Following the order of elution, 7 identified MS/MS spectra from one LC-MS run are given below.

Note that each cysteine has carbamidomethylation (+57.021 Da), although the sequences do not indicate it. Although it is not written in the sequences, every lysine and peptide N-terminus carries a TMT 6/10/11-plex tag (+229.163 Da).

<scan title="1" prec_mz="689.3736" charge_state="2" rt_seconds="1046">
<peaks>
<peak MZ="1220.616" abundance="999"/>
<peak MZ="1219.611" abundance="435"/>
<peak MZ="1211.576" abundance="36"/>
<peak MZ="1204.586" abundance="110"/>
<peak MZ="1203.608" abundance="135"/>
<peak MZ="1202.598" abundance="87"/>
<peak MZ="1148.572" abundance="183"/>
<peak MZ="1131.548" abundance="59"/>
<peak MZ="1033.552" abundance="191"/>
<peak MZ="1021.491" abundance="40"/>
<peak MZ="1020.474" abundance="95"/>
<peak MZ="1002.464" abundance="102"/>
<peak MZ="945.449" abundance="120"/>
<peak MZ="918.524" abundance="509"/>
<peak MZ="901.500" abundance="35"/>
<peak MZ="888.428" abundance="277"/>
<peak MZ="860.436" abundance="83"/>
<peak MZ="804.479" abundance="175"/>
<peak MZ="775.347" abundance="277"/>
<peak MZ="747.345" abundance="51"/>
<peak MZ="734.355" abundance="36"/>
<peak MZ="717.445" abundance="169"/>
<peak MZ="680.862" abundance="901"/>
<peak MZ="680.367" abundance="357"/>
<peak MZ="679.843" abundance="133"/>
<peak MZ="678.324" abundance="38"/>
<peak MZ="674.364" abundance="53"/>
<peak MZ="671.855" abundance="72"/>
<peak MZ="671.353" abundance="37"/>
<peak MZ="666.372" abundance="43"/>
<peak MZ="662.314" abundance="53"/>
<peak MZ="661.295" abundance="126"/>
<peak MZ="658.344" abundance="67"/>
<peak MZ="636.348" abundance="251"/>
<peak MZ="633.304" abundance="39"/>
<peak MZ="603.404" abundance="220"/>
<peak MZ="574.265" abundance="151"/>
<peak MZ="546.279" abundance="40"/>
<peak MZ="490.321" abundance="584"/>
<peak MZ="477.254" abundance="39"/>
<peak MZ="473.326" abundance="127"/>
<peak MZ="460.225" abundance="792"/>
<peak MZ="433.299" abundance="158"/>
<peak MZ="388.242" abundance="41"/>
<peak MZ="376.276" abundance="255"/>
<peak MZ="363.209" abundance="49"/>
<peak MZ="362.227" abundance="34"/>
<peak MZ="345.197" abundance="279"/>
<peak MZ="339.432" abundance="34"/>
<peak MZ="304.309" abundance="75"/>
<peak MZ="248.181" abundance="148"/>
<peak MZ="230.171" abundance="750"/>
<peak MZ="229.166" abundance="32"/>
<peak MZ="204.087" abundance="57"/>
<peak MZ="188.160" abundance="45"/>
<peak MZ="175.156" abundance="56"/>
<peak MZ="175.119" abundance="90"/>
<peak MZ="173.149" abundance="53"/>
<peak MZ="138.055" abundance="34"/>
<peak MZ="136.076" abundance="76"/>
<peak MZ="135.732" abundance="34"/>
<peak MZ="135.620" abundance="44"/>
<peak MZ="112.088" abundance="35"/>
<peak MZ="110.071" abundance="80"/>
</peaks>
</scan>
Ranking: {"DDNSNLGGK": "99%"}
Modified residues: only the fixed ones | Chemical formula: C51[13C]8H98N14[15N]2O21 | Precursor mass error: +1.8 ppm | Matched intensity: 62% | Measured neutral mass: 1376.733 Da
Explained peaks: 230.171 (whole tag); 345.197 (b(1)); 376.276 (y(1)); 433.299 (y(2)); 460.225 (b(2)); 490.321 (y(3)); 546.279 (a(3)); 574.265 (b(3)); 603.404 (y(4)); 633.304 (a(4)); 661.295 (b(4)); 680.367 (parent-H2O 2+); 680.862 (parent-NH3 2+); 717.445 (y(5)); 747.345 (a(5)); 775.347 (b(5)); 804.479 (y(6)); 860.436 (a(6)); 888.428 (b(6)); 901.500 (y(7)-NH3); 918.524 (y(7)); 945.449 (b(7)); 1002.464 (b(8)); 1033.552 (y(8))

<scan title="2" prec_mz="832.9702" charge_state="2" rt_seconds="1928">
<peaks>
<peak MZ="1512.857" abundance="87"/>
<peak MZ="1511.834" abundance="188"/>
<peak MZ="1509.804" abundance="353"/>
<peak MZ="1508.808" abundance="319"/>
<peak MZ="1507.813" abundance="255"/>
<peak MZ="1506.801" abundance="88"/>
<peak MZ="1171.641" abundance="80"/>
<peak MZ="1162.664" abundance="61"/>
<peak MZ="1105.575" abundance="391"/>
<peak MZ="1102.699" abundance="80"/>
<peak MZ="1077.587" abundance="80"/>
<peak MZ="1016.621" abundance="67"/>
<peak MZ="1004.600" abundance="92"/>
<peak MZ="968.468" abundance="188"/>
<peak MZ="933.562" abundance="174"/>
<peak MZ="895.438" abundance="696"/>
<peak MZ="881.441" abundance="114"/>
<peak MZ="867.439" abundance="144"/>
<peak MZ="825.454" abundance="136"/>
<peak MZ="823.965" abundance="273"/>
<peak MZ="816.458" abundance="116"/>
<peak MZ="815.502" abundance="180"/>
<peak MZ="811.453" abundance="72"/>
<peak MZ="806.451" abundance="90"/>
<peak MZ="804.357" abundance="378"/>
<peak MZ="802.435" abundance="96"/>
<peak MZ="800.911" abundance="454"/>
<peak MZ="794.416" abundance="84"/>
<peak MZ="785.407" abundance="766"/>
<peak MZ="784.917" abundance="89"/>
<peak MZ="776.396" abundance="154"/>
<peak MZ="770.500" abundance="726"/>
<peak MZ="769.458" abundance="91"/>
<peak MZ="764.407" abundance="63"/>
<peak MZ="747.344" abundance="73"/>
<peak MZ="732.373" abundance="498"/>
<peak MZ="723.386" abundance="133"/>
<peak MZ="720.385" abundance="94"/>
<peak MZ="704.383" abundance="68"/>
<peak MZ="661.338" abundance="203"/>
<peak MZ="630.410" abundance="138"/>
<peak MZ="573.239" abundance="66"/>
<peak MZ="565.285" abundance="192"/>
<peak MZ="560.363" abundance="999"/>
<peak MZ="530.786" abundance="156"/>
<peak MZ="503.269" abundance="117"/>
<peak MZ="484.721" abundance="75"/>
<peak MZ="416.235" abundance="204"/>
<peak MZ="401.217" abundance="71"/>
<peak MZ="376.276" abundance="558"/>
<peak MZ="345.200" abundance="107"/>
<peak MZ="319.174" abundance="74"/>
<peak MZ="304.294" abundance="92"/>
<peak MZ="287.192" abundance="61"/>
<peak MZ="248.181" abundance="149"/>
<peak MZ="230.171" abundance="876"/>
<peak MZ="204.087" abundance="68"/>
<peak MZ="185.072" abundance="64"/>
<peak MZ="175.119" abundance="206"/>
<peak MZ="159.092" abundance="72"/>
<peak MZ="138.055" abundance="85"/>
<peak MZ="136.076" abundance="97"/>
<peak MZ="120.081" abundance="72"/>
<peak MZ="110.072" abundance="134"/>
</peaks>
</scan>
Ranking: {"GESGTAYPLPSK": "99%"}
Modified residues: only the fixed ones | Chemical formula: C69[13C]8H123N15[15N]2O23 | Precursor mass error: +4.3 ppm | Matched intensity: 48% | Measured neutral mass: 1663.926 Da
Explained peaks: 136.076 (Y immonium); 230.171 (whole tag); 287.192 (b(1)); 376.276 (y(1)); 416.235 (b(2)); 503.269 (b(3)); 560.363 (y(3)); 661.338 (b(5)); 704.383 (a(6)); 732.373 (b(6)); 770.500 (y(5)); 823.965 (parent-H2O 2+); 867.439 (a(7)); 895.438 (b(7)); 933.562 (y(6)); 1004.600 (y(7)); 1077.587 (a(9)); 1105.575 (b(9)); 1162.664 (y(9))

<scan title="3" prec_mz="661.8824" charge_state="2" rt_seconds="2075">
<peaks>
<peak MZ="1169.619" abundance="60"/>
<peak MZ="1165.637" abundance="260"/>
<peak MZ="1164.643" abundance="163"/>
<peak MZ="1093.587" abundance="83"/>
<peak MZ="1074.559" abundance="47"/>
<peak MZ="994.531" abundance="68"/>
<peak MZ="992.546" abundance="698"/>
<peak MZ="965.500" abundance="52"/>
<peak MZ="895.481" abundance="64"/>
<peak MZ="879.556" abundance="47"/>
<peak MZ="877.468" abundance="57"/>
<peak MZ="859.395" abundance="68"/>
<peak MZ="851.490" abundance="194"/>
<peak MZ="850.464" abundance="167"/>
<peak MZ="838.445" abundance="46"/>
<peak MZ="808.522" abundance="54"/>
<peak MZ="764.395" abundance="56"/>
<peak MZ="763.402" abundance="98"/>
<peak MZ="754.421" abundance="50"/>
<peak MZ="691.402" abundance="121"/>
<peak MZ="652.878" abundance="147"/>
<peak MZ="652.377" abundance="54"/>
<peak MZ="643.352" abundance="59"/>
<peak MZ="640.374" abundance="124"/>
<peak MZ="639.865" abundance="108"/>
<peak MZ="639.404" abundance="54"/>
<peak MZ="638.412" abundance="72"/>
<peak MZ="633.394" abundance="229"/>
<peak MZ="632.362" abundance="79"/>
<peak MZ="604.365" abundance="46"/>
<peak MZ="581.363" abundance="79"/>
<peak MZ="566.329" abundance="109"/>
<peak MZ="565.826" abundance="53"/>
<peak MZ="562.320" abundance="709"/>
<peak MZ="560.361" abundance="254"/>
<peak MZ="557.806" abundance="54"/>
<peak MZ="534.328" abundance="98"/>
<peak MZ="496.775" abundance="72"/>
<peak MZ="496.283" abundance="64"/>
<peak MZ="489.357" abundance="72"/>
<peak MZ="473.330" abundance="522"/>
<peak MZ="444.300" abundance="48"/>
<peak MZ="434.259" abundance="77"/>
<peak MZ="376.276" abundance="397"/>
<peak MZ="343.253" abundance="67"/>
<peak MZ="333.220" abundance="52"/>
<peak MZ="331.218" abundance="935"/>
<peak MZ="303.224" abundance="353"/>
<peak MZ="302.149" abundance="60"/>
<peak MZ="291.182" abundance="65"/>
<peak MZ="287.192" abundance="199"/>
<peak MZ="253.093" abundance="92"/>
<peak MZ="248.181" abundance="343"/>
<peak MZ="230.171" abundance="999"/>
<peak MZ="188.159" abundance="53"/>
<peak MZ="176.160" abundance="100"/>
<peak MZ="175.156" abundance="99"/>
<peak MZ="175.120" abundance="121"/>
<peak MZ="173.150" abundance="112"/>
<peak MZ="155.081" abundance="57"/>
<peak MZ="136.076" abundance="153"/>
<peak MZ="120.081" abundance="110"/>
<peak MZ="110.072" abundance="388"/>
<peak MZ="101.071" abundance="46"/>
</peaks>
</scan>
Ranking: {"TPGFMSPK": "99%"}
Modified residues: only the fixed ones | Chemical formula: C55[13C]8H101N11[15N]2O15S | Precursor mass error: +2.5 ppm | Matched intensity: 47% | Measured neutral mass: 1321.750 Da
Explained peaks: 120.081 (F immonium); 230.171 (whole tag); 302.149 (internal-PGF); 303.224 (a(1)); 331.218 (b(1)); 376.276 (y(1)); 473.330 (y(2)); 496.775 (y(7) 2+); 560.361 (y(3)); 604.365 (a(4)); 632.362 (b(4)); 652.878 (parent-H2O 2+); 691.402 (y(4)); 763.402 (b(5)); 992.546 (y(7))

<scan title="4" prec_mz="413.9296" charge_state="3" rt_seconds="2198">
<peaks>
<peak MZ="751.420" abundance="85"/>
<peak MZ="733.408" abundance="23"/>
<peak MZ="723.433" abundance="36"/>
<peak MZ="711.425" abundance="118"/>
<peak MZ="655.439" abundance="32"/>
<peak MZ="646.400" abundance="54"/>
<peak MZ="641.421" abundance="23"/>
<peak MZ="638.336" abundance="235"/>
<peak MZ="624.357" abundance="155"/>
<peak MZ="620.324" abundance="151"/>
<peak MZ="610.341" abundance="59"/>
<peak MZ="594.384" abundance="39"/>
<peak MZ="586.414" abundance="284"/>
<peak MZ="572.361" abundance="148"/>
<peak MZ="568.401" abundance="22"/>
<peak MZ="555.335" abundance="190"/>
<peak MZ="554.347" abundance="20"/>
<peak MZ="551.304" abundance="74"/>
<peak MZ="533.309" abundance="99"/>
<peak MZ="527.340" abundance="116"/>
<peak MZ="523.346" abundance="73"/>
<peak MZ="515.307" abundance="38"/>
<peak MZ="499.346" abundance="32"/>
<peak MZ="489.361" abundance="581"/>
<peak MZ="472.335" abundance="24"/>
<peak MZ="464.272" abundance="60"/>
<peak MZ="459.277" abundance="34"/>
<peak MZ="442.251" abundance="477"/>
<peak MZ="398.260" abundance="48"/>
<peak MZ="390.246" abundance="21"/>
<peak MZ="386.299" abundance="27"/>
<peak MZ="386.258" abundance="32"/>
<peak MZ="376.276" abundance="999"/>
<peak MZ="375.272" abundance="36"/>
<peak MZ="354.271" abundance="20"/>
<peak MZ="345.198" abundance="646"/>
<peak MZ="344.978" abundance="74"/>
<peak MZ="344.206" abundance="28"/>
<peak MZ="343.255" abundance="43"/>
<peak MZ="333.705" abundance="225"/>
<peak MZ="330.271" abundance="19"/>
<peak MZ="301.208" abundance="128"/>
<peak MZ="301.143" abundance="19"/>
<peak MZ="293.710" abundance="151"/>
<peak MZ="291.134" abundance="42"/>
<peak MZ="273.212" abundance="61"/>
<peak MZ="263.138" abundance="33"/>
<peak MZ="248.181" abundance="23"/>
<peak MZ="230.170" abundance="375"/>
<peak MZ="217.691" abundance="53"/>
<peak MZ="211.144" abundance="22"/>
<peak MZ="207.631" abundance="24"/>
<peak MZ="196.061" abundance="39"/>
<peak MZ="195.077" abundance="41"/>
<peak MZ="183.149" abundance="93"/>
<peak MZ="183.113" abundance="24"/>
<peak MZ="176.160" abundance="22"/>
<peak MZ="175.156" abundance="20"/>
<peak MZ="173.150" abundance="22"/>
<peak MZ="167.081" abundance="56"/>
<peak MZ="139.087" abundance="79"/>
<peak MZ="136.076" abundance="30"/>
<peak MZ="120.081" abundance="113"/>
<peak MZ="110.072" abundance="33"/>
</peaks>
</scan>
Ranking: {"AYSSLIK": "99%"}
Modified residues: only the fixed ones | Chemical formula: C52[13C]8H100N10[15N]2O15 | Precursor mass error: +2.4 ppm | Matched intensity: 41% | Measured neutral mass: 1238.767 Da
Explained peaks: 136.076 (Y immonium); 230.170 (whole tag); 273.212 (a(1)); 301.208 (b(1)); 376.276 (y(1)); 464.272 (b(2)); 472.335 (y(2)-NH3); 489.361 (y(2)); 551.304 (b(3)); 610.341 (a(4)); 620.324 (b(4)-H2O); 638.336 (b(4)); 733.408 (b(5)-H2O); 751.420 (b(5))

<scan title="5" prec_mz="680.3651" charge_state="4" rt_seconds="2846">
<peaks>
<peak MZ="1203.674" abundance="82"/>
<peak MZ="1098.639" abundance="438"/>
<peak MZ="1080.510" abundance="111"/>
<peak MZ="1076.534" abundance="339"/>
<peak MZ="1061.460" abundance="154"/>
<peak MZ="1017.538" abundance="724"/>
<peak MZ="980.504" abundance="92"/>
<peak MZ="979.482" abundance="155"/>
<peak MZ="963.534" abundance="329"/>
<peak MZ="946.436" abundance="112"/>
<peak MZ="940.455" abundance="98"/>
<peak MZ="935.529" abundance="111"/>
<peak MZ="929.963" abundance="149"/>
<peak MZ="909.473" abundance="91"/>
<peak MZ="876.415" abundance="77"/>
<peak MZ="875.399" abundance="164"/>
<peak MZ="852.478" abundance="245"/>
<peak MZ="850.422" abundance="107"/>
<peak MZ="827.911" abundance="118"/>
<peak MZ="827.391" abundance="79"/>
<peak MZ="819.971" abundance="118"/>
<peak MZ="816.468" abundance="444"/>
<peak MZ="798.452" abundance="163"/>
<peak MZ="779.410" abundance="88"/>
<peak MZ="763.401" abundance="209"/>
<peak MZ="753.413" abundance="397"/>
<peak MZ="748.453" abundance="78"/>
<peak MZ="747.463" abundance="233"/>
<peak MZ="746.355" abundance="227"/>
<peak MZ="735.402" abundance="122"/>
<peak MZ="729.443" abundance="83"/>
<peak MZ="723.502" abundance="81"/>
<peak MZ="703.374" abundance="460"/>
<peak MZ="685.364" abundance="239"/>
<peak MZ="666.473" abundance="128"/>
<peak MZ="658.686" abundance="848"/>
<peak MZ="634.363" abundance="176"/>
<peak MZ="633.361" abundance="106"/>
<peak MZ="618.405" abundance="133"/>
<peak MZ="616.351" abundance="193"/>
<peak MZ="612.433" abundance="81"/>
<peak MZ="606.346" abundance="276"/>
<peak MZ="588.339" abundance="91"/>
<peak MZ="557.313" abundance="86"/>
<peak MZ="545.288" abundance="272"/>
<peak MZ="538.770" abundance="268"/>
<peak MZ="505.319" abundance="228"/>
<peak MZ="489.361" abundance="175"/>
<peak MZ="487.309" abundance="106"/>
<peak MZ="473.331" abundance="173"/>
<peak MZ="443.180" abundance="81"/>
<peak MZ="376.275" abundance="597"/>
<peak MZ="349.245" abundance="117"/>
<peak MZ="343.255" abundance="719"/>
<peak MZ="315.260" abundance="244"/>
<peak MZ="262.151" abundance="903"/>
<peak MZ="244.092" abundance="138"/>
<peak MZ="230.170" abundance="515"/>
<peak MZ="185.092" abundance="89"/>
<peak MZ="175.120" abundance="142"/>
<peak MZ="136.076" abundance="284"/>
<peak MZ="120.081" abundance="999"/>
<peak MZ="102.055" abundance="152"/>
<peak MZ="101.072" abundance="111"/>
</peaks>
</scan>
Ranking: {"EAEGSFTEYEKEIEELK": "90%"}
Modified residues: only the fixed ones | Chemical formula: C113[13C]12H195N22[15N]3O41 | Precursor mass error: +2.1 ppm | Matched intensity: 23% | Measured neutral mass: 2717.431 Da
Explained peaks: 102.055 (E immonium); 120.081 (F immonium); 136.076 (Y immonium); 230.170 (whole tag); 376.275 (y(1)); 489.361 (y(2)); 618.405 (y(3)); 729.443 (y(4)-H2O); 819.971 (y(9) 2+); 850.422 (b(6)); 929.963 (b(12) 2+); 1080.510 (b(8))

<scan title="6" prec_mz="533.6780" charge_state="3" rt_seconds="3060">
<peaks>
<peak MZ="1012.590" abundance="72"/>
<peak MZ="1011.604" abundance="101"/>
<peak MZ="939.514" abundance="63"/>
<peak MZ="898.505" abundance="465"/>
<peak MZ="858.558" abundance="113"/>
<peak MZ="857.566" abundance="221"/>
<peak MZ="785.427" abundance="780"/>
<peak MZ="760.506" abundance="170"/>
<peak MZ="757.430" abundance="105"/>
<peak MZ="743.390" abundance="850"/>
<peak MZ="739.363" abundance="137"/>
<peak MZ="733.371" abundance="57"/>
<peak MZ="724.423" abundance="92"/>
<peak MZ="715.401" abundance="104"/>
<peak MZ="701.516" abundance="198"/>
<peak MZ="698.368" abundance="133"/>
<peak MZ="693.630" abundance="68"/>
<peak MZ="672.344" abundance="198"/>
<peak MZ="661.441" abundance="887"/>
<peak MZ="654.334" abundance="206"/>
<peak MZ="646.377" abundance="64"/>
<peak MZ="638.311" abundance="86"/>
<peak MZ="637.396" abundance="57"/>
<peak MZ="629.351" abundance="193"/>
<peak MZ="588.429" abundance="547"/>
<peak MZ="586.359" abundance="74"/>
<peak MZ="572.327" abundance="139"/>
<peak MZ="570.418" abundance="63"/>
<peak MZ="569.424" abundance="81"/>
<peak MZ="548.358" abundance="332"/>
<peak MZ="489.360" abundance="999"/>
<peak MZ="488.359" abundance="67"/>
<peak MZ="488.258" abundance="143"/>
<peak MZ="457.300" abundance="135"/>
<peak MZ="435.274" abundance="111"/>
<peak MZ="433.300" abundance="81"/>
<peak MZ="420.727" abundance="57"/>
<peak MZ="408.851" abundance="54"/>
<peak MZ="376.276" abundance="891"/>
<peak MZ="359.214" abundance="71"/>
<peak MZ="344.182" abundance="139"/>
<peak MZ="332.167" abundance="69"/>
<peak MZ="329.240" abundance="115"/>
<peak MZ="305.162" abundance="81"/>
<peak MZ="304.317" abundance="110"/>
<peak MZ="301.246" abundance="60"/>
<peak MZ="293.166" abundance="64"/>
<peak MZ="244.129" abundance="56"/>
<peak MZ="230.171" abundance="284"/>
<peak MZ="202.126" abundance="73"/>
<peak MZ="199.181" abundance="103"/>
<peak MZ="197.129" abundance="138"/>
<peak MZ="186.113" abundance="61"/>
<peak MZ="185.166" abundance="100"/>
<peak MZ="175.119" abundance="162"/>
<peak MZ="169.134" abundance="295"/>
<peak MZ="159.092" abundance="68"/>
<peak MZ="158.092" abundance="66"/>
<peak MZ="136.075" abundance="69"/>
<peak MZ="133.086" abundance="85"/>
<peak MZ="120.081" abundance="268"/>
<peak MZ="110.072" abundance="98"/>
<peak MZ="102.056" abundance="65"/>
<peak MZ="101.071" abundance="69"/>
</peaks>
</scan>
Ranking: {"EEPSLLLVLK": "99%"}
Modified residues: only the fixed ones | Chemical formula: C69[13C]8H133N13[15N]2O20 | Precursor mass error: +3.8 ppm | Matched intensity: 43% | Measured neutral mass: 1598.012 Da
Explained peaks: 102.056 (E immonium); 230.171 (whole tag); 359.214 (b(1)); 376.276 (y(1)); 488.258 (b(2)); 489.360 (y(2)); 570.418 (y(3)-H2O); 588.429 (y(3)); 654.334 (b(4)-H2O); 672.344 (b(4)); 701.516 (y(4)); 757.430 (a(5)); 785.427 (b(5)); 898.505 (b(6)); 1011.604 (b(7))

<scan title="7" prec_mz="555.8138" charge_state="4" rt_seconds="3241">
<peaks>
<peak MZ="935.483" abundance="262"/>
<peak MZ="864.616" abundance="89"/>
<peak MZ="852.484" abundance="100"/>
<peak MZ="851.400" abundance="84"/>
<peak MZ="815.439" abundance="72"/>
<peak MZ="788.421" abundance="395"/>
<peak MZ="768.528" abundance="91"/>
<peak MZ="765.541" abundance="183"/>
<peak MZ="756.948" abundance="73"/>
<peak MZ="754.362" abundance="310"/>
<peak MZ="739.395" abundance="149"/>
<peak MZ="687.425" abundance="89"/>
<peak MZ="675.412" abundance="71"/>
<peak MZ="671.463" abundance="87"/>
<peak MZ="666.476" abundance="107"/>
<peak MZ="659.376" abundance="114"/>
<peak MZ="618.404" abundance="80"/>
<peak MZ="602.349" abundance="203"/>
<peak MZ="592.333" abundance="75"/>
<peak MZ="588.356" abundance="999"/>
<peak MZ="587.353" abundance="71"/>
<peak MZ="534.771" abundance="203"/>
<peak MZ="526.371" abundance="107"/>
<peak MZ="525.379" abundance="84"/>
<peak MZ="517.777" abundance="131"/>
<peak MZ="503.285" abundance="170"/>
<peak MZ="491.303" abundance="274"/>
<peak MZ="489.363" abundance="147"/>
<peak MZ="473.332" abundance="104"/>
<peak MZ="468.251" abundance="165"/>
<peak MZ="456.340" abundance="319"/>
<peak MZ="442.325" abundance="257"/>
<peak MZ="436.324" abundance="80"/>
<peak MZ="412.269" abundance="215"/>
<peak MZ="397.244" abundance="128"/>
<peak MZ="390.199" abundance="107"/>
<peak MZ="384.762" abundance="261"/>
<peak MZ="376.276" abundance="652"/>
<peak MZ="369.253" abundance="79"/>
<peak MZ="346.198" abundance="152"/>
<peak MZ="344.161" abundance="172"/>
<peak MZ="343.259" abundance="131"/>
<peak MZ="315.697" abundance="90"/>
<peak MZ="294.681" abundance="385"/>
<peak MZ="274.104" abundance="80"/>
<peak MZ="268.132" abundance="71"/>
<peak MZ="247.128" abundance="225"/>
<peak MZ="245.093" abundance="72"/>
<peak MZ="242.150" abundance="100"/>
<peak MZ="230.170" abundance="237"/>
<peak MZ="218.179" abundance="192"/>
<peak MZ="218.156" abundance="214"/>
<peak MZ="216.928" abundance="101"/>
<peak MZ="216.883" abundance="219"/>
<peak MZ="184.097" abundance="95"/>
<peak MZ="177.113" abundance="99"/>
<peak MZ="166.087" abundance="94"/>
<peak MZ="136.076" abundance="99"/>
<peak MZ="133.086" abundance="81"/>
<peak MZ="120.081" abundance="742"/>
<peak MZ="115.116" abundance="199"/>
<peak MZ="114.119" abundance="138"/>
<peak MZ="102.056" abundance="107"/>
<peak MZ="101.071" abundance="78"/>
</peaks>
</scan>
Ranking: {"CLVGEFVSDALLVPDK": "99%"}
Modified residues: only the fixed ones | Chemical formula: C95[13C]8H168N20[15N]2O29S | Precursor mass error: -0.7 ppm | Matched intensity: 42% | Measured neutral mass: 2219.226 Da
Explained peaks: 102.056 (E immonium); 120.081 (F immonium); 230.170 (whole tag); 274.104 (internal-SDA); 294.681 (y(3) 2+); 376.276 (y(1)); 390.199 (b(1)); 491.303 (y(2)); 503.285 (b(2)); 588.356 (y(3)); 602.349 (b(3)); 659.376 (b(4)); 687.425 (y(4)); 788.421 (b(5)); 935.483 (b(6))

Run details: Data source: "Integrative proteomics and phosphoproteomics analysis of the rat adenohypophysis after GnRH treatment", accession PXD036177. The sample material stems from Rattus norvegicus. Adenohypophysis lysed in 8 M urea, reduced, alkylated, trypsin digested, TMT labelled, high-pH reverse-phase fractionated, IMAC phosphopeptide enrichment; EASY-nLC 1200 nanoLC coupled to Q Exactive HF-X, DDA, MaxQuant. Experimental condition: material: adenohypophysis; multiplexed conditions: negative control and GnRH (gonadorelin) treated. Protease used: trypsin. Peptide fragmentation: HCD.